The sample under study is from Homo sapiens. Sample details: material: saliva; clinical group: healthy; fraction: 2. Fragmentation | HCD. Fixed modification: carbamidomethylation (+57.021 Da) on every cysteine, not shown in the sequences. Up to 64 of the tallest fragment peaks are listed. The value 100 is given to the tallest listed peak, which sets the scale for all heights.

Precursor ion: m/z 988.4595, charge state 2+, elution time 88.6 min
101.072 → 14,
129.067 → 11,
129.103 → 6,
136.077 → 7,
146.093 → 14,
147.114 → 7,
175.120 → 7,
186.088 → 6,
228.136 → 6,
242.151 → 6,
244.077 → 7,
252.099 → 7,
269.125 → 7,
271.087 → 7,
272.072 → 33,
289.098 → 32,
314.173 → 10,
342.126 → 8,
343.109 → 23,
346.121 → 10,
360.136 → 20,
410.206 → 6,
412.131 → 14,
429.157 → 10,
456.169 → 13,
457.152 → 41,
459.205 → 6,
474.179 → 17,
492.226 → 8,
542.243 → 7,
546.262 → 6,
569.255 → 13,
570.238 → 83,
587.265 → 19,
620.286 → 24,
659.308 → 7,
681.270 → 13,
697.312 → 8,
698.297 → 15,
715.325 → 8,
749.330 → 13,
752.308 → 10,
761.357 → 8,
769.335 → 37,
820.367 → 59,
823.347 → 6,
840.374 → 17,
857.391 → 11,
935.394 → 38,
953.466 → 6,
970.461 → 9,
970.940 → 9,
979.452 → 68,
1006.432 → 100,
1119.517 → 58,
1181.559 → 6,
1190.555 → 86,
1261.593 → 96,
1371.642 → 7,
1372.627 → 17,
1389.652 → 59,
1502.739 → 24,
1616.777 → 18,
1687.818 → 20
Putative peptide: QCANLQAAIADAEQRGEM [99%]
Share of listed intensity explained: 86%
Bonds covered: 13 of 17
Observed mass: 1974.904 Da
Residues the ladder does not order: Q1-C2, R15-M18
Annotation:
101.072 → 14 = a(1),
129.067 → 11 = ?,
129.103 → 6 = ?,
136.077 → 7 = ?,
146.093 → 14 = ?,
147.114 → 7 = ?,
175.120 → 7 = ?,
186.088 → 6 = int(AN),
228.136 → 6 = int(NL),
242.151 → 6 = int(LQ),
244.077 → 7 = ?,
252.099 → 7 = ?,
269.125 → 7 = ?,
271.087 → 7 = b(2)-H2O,
272.072 → 33 = b(2)-NH3,
289.098 → 32 = b(2),
314.173 → 10 = ?,
342.126 → 8 = b(3)-H2O,
343.109 → 23 = b(3)-NH3,
346.121 → 10 = int(CAN),
360.136 → 20 = b(3),
410.206 → 6 = ?,
412.131 → 14 = ?,
429.157 → 10 = ?,
456.169 → 13 = b(4)-H2O,
457.152 → 41 = b(4)-NH3,
459.205 → 6 = int(CANL),
474.179 → 17 = b(4),
492.226 → 8 = y(4),
542.243 → 7 = ?,
546.262 → 6 = ?,
569.255 → 13 = b(5)-H2O,
570.238 → 83 = b(5)-NH3,
587.265 → 19 = b(5),
620.286 → 24 = y(5),
659.308 → 7 = ?,
681.270 → 13 = ?,
697.312 → 8 = b(6)-H2O,
698.297 → 15 = b(6)-NH3,
715.325 → 8 = b(6),
749.330 → 13 = y(6),
752.308 → 10 = ?,
761.357 → 8 = ?,
769.335 → 37 = b(7)-NH3,
820.367 → 59 = y(7),
823.347 → 6 = ?,
840.374 → 17 = b(8)-NH3,
857.391 → 11 = b(8),
935.394 → 38 = y(8),
953.466 → 6 = b(9)-NH3,
970.461 → 9 = ?,
970.940 → 9 = ?,
979.452 → 68 = precursor-H2O 2+,
1006.432 → 100 = y(9),
1119.517 → 58 = y(10),
1181.559 → 6 = ?,
1190.555 → 86 = y(11),
1261.593 → 96 = y(12),
1371.642 → 7 = y(13)-H2O,
1372.627 → 17 = y(13)-NH3,
1389.652 → 59 = y(13),
1502.739 → 24 = y(14),
1616.777 → 18 = y(15),
1687.818 → 20 = y(16)